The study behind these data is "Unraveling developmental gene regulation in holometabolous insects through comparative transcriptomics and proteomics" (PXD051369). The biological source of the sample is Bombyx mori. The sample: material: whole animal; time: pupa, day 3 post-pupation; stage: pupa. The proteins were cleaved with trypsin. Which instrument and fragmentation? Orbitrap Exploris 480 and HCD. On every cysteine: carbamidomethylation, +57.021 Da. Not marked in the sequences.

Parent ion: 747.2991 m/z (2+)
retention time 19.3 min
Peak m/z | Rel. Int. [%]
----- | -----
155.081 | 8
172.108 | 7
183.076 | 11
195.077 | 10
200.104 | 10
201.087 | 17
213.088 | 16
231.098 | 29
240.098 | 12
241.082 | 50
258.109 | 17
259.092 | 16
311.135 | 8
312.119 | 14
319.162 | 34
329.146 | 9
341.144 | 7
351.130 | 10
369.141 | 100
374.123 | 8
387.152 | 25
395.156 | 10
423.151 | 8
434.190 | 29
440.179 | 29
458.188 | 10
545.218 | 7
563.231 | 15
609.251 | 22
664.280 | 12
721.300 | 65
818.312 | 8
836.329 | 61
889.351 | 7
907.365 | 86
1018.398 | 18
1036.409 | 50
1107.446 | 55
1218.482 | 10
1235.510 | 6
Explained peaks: {"319.162": "y3", "434.190": "y4", "563.231": "y5", "664.280": "y6", "721.300": "y7", "836.329": "y8", "907.365": "y9", "1036.409": "y10", "1107.446": "y11", "1235.510": "y12", "259.092": "b2", "387.152": "b3", "458.188": "b4", "545.218": "y5-H2O", "818.312": "y8-H2O", "889.351": "y9-H2O", "1018.398": "y10-H2O", "1218.482": "y12-NH3", "609.251": "y12-H2O²⁺", "241.082": "b2-H2O", "369.141": "b3-H2O", "440.179": "b4-H2O", "231.098": "a2", "172.108": "int QA-CO", "183.076": "int AE-H2O", "200.104": "int QA", "201.087": "int AE", "240.098": "int EQ-H2O", "258.109": "int EQ", "311.135": "int EQA-H2O", "329.146": "int EQA"}
Ranked matches:
  EEQAEADGTEDGDK | 99%
PTMs: none | Matched intensity: 90% | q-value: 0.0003 | Precursor neutral mass: 1492.584 Da | Residues the ladder does not order: G12-K14